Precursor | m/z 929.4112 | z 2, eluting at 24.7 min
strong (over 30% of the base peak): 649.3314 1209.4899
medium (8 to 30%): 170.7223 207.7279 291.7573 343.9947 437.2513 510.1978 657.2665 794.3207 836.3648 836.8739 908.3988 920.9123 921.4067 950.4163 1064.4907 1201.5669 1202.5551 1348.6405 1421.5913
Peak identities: 437.25: y3+; 510.20: b5+; 649.33: y5+; 657.27: b6+; 794.32: b7+; 836.36: y15++; 836.87: y15++ isotope; 908.40: y8+; 920.91: precursor-NH3++; 921.41: precursor-NH3++ isotope; 950.42: b9+; 1064.49: y10+; 1201.57: y11+; 1209.49: b12+; 1348.64: y12+; 1421.59: b14+
Call: GEHGEFHGVSGDPDYVR
Assignment confidence: fairly high, 90%
PTMs: none
Monoisotopic mass: 1856.8078 Da
Precursor error: +0.0 ppm
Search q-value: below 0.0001
Taxon: Ferrimicrobium acidiphilum
Precursor neutral mass: 1856.808 Da
Residues whose order the peaks leave open: G1-E2, H3-E5, G8-V9, S10-D12, P13-D14, Y15-R17

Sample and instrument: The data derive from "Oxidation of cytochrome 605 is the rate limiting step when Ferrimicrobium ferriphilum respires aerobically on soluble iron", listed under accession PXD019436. The sample under study is from Ferrimicrobium acidiphilum DSM 19497. The protease used was trypsin. MS instrument: Orbitrap Fusion | fragmentation: HCD.